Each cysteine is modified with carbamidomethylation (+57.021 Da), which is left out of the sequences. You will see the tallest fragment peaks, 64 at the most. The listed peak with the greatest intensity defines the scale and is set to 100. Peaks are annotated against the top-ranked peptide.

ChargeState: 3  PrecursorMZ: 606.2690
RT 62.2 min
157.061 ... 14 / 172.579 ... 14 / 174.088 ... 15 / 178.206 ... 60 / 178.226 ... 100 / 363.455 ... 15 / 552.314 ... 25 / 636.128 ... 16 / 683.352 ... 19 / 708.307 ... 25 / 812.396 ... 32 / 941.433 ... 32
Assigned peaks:
941.433: y6
812.396: y5
552.314: y3
708.307: y10²⁺
683.352: y4
174.088: a2
Rank 1: NSVTPDMMEEMYK(+114.04)K
Match confidence: 0.85
Other possibilities: NSVTPDMMEEMYKK(+114.04) (0.05)
The peaks do not settle the modification site.
Mods: a diglycine remnant of ubiquitin on K13
Chemical formula: C75H121N19O27S3
Calculated monoisotopic mass: 1815.7841 Da
Share of listed intensity explained: 40%
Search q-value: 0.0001
From protein: Large ribosomal subunit protein uL18 (RPL5, P46777)
Precursor neutral mass: 1815.785 Da
Order not fixed by the main ion series: N1-T4, P5-M8, Y12-K14

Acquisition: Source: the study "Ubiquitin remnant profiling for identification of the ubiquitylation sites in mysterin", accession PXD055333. The sample was sourced from Homo sapiens. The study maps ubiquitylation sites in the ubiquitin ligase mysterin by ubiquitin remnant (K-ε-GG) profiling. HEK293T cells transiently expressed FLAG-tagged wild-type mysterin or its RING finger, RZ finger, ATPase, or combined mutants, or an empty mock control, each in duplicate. HEK293T lysates trypsin-digested; K-ε-GG ubiquitin remnant peptides enriched (PTMScan kit); EASY-nLC 1200 C18 120-min gradient; Orbitrap Fusion Lumos DDA, HCD 30%. Experimental condition: strain: HEK293T; material: cells; extract: K-ε-GG ubiquitin remnant peptide enrichment. Digestion enzyme: trypsin. Fragmentation was carried out by HCD, with Orbitrap Fusion Lumos as the instrument.